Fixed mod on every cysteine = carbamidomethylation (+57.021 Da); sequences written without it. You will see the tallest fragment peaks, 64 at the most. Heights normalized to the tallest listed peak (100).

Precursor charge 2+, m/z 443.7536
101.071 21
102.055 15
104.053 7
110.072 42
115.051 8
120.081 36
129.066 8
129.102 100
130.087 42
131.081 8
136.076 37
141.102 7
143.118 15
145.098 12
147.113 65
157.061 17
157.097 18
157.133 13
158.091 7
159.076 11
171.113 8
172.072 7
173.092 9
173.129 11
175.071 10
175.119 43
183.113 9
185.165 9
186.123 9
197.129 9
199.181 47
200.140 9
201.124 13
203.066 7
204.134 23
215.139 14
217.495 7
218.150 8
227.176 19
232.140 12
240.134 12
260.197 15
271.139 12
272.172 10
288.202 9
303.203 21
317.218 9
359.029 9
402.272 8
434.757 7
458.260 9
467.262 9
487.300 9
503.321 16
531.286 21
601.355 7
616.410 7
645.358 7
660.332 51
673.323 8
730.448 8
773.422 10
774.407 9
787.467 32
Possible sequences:
#1 LLEAEVGR [90%]
#2 IIEGGAAQK [5%]
The evidence is split between these peptides.
PTMs: none
Chemical formula: C38H67N11O13
Mass error: +0.8 ppm
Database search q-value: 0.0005
Protein match: Protocadherin-8 (PCDH8, O95206)
Taxon: Homo sapiens
Annotated peaks (top candidate):
102.06 Imm-E
158.09 y1-NH3
175.12 y1
199.18 a2
227.18 b2
232.14 y2
531.29 y5
660.33 y6
773.42 y7
Looks chimeric with: VGNLTVVGK (2+), giving y1 147.11, b2 157.10, y2 204.13, b3 271.14, y3 303.20, y4 402.27, y5 503.32, y7 730.45, y8 787.47

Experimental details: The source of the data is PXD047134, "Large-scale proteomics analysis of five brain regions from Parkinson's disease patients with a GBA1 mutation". Source organism: Homo sapiens. The sample: material: brain tissue; clinical group: idiopathic Parkinson's disease. Peptides were produced with trypsin as the protease. Precursors were fragmented using HCD; instrument: Q Exactive HF.